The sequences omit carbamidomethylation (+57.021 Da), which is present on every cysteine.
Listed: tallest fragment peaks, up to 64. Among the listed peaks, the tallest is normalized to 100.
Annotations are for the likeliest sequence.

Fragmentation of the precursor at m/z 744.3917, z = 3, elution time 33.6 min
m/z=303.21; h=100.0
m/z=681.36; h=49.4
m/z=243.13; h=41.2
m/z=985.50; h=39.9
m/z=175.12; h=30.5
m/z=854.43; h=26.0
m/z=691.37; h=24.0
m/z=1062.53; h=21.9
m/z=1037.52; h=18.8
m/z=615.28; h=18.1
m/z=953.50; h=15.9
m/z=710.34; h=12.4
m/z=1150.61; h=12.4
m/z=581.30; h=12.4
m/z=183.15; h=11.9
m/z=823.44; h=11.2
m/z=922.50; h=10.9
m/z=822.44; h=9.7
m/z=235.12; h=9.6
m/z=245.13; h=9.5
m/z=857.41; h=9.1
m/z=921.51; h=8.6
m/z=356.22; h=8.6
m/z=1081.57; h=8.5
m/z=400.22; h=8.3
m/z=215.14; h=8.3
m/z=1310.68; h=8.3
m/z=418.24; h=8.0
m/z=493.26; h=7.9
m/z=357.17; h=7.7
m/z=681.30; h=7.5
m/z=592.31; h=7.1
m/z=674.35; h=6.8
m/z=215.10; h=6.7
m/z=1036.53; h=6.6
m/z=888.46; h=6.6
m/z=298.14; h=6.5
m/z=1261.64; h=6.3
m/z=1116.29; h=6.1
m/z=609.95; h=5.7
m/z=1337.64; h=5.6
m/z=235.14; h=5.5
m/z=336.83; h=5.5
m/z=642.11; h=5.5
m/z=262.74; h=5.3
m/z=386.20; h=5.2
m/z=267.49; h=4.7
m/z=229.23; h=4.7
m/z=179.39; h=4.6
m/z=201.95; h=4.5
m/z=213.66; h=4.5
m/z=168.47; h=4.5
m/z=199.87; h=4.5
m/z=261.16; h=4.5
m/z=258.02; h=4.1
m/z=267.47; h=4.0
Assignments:
175.12,y1+
303.21,y2+
418.24,y3+
581.30,y4+
710.34,y5+
823.44,y6+
922.50,y7+
1037.52,y8+
1150.61,y9+
592.31,b5+
691.37,b6+
854.43,b7+
953.50,b8+
1081.57,b9+
1261.64,y10-NH3+
674.35,b6-NH3+
215.10,DV internal
215.14,LE-CO internal
243.13,LE internal
357.17,QLD internal
400.22,TQAV internal
Putative peptide: KYTQAVYVQLDVLEYN[Deamidated]KR
Posterior probability: 99%
Modified residues: deamidation on N16; Molecular formula: C102H159N25O31; Theoretical neutral mass: 2230.1634 Da; Share of listed intensity explained: 54%; Cleavages seen: 13 of 17; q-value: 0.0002; Protein match: Saccharopine dehydrogenase [NAD(+), L-lysine-forming] (Fjoh_4787, A5FAH7); Protein positions: 213-230; Residues whose order the peaks leave open: K1-A5

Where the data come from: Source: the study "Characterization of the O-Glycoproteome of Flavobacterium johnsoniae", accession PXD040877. The sample is from Flavobacterium johnsoniae UW101. The proteins underwent trypsin digestion. Acquisition instrument: Orbitrap Fusion Lumos.